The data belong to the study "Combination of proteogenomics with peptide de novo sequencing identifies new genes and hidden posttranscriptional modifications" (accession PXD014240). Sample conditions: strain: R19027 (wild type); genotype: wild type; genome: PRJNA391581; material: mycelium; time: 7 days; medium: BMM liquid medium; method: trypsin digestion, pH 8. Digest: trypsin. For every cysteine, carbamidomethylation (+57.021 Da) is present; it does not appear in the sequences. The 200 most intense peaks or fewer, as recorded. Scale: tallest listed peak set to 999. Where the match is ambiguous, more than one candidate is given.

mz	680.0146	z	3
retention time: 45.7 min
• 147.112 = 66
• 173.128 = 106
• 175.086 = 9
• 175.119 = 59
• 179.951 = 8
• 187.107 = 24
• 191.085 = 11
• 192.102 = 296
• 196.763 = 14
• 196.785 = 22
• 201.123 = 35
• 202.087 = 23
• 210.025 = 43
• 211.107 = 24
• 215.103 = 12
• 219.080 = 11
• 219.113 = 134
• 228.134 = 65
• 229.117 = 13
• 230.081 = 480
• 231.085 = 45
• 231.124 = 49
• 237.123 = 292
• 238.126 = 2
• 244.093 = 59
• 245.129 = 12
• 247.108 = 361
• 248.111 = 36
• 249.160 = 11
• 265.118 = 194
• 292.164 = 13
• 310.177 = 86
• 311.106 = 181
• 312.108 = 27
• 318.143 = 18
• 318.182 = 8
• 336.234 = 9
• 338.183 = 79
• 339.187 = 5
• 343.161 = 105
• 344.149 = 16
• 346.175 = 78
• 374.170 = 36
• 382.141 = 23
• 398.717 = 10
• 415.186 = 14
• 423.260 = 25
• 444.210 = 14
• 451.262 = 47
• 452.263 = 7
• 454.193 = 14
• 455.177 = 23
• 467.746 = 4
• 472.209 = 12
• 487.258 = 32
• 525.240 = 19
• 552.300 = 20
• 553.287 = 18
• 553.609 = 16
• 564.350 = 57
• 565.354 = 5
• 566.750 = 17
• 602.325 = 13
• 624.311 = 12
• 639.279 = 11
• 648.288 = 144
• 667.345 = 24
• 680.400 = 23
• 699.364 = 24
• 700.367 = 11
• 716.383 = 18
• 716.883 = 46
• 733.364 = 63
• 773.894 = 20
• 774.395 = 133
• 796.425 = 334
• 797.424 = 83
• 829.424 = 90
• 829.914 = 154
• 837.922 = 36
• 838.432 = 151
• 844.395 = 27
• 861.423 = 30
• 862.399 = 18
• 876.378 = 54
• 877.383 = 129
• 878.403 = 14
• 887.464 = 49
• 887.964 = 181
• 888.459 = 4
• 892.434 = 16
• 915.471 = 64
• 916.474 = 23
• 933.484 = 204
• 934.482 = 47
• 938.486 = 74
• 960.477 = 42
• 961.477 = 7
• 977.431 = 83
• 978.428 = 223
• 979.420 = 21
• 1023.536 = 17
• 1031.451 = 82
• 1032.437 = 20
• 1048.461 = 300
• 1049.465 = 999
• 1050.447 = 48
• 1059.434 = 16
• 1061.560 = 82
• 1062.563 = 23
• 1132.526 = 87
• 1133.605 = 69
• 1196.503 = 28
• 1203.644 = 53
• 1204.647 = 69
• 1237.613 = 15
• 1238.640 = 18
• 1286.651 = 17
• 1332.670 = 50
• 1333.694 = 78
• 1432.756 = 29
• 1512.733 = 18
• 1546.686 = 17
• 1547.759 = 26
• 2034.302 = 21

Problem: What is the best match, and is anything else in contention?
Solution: YTVQDVEAAKHPFELYK
Match probability: 0.99
Not ruled out: -

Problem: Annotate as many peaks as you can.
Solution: 147.11 y1, 310.18 y2, 423.26 y3, 552.30 y4, 699.36 y5, 796.43 y6, 398.72 y6^2, 933.48 y7, 1061.56 y8, 1203.64 y10, 602.33 y10^2, 1332.67 y11, 716.38 y12^2, 773.89 y13^2, 837.92 y14^2, 887.46 y15^2, 265.12 b2, 553.29 b10^2, 292.16 y2-18, 915.47 y7-18, 829.42 y14-17^2, 247.11 b2-18, 346.18 b3-18, 237.12 a2, 343.16 int. VQD, 374.17 int. PFE, 238.13 a2+i, 248.11 b2-18+i, 700.37 y5+i, 797.42 y6+i, 916.47 y7-18+i, 934.48 y7+i, 1062.56 y8+i, 1204.65 y10+i

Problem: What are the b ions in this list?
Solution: b2 and b10.

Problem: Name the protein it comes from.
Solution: beta-galactosidase (SMACR_06980, A0A8S8ZLJ7), residues 963 to 979.

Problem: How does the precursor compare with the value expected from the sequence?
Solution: The m/z calculates to 680.0142, so the error is +0.6 ppm.

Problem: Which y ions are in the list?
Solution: y1, y2, y3, y4, y5, y6, y7, y8, y10, y11, y12, y13, y14 and y15.